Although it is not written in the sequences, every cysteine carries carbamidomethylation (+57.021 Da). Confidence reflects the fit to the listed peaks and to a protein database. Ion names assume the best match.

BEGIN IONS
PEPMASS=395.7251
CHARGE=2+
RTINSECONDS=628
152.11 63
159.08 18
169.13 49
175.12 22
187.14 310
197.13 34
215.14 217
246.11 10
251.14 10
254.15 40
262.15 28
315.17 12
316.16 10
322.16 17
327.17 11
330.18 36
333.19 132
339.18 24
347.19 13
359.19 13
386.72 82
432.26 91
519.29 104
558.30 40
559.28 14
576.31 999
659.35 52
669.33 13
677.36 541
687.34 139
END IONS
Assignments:
- y1 +R, 175.12
- y2 +S, 262.15
- y3 +A, 333.19
- y4 +V, 432.26
- y5 +S, 519.29
- y6 +G, 576.31
- y7 +T, 677.36
- y7 2+, 339.18
- b2 +LT, 215.14
- b4 +GS, 359.19
- y3-NH3, 316.16
- y5-H2O 2+, 251.14
- y6-H2O, 558.30
- y6-NH3, 559.28
- y7-H2O, 659.35
- y7-H2O 2+, 330.18
- b2-H2O, 197.13
- b3-H2O, 254.15
- a2, 187.14
- p-H2O 2+, 386.72
- int. TG, 159.08
- int. TGS, 246.11
- int. GSVA, 315.17
Best hit: LTGSVASR (prob. 0.99)
PTMs: none | Error: +1.5 ppm | Explained intensity: 90% | Source protein: Zinc knuckle domain-containing protein (TGME49_244840, A0A125YMX5) | Organism: Toxoplasma gondii | Neutral mass: 789.436 Da | Order not fixed by the main ion series: none

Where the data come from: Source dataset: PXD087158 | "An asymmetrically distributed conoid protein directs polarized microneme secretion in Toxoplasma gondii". Species of origin: Toxoplasma gondii ME49. Recorded for this sample: extract: streptavidin enrichment of biotinylated proteins, in-gel tryptic digest. Digestion enzyme: trypsin.